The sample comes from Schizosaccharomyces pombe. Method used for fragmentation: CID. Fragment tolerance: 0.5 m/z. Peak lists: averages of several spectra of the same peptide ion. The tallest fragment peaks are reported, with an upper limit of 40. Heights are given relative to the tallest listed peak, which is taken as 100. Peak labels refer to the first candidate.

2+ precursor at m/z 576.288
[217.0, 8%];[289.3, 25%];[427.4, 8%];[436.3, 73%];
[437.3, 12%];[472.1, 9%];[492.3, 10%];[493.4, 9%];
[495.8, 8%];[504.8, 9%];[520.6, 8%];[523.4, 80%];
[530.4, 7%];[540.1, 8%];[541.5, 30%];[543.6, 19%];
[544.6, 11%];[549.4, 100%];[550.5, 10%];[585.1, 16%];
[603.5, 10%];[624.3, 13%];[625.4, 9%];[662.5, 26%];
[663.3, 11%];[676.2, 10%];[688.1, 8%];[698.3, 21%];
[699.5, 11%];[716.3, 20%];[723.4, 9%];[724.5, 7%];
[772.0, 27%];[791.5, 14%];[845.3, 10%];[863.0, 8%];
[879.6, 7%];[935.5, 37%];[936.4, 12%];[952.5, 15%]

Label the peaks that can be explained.
289.3 y3
436.3 y4
437.3 y4 13C
549.4 y5
550.5 y5 13C
662.5 y6
716.3 b7
791.5 y7
935.5 y9
936.4 y9 13C

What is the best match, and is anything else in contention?
SEGSELIFGGR, probability 99%

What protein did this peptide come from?
Uncharacterized protein P4H10.18c (SPBP4H10.18c, Q9P7D1), residues 43 to 53.

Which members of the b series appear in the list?
b7.

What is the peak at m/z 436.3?
The identity of the m/z 436.3 peak is y4: the last 4 residues (FGGR), charge 1+.

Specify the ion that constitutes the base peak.
The ion observed at m/z 549.4 is y5. It represents the last 5 residues (IFGGR), charge 1+.